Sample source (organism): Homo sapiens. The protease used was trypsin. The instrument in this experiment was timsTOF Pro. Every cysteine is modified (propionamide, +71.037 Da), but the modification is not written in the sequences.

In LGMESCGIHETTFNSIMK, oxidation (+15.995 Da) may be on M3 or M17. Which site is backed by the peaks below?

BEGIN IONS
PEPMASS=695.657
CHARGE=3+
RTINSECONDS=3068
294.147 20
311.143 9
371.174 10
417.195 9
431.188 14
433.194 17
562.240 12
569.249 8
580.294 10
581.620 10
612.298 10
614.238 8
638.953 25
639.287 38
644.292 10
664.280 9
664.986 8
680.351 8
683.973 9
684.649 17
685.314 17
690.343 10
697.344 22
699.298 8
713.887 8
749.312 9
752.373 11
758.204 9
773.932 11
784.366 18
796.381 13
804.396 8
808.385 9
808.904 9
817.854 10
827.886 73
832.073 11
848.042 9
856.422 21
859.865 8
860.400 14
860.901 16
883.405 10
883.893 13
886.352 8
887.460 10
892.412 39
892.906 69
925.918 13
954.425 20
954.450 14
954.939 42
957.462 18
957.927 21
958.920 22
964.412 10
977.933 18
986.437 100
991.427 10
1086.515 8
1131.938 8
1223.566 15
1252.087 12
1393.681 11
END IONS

Judged by y12 2+ at 697.344, y14 2+ at 827.886 and y15 2+ at 892.412, the fit is to M17 and not to M3. The modified residue is M17: LGMESCGIHETTFNSIM[Oxidation]K.

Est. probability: 99%
Interpreted peaks: 986.44 = y17 2+, 827.89 = y14 2+, 892.91 = y15 2+ iso1, 892.41 = y15 2+, 639.29 = y16 3+ iso1, 638.95 = y16 3+, 697.34 = y12 2+, 856.42 = y7, 957.93 = y16 2+, 294.15 = y2, 977.93 = y17-NH3 2+, 784.37 = y13 2+, 957.46 = y8, 860.90 = y15-CH4SO 2+ iso1, 1223.57 = y10, 860.40 = y15-CH4SO 2+, 431.19 = b4, 883.89 = y15-NH3 2+, 1393.68 = y12, 752.37 = y13-CH4SO 2+, 883.41 = y15-H2O 2+, 612.30 = y10 2+, 580.29 = y10-CH4SO 2+, 1086.52 = y9